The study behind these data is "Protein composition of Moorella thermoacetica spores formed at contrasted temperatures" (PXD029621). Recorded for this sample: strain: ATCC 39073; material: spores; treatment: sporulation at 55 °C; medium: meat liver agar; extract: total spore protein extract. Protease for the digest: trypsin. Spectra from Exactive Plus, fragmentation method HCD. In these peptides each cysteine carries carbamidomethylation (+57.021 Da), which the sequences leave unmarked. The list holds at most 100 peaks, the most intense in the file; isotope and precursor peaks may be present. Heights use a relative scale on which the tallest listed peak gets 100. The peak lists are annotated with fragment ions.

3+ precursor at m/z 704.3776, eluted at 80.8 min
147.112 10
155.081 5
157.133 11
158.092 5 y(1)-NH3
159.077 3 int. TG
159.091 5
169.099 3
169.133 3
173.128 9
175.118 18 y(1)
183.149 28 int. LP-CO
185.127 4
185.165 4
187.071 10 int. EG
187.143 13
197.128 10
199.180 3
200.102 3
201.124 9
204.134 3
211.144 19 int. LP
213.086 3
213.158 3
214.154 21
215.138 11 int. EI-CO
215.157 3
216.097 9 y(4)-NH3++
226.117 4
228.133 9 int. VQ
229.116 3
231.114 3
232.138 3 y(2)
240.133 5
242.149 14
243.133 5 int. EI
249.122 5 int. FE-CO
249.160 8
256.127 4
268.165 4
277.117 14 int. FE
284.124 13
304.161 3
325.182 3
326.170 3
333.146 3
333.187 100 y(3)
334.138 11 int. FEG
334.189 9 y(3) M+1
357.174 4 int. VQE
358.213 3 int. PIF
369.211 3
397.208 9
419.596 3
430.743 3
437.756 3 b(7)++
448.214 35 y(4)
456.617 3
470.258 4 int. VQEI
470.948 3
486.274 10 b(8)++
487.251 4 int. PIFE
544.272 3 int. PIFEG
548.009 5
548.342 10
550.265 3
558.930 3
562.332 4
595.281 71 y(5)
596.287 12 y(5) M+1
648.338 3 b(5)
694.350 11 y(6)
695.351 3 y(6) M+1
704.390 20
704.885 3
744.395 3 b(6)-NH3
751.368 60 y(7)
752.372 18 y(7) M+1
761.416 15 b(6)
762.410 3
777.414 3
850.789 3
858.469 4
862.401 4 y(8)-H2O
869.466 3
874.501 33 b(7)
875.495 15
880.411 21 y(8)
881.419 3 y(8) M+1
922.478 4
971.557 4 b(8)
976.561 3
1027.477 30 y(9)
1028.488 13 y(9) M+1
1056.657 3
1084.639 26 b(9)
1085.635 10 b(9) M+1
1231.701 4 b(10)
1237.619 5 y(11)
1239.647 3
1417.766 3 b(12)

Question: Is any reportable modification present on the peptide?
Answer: No modification to report.

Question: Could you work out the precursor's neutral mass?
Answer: 2110.111 Da, the result of (m/z minus 1.00728) times 3.

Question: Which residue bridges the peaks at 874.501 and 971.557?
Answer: The two peaks differ by 97.056; this matches proline (P), residue mass 97.053.

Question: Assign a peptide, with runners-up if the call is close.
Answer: YKVQEILPIFEGVFDTGR [99%]

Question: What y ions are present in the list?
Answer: y1, y2, y3, y4, y5, y6, y7, y8, y9 and y11.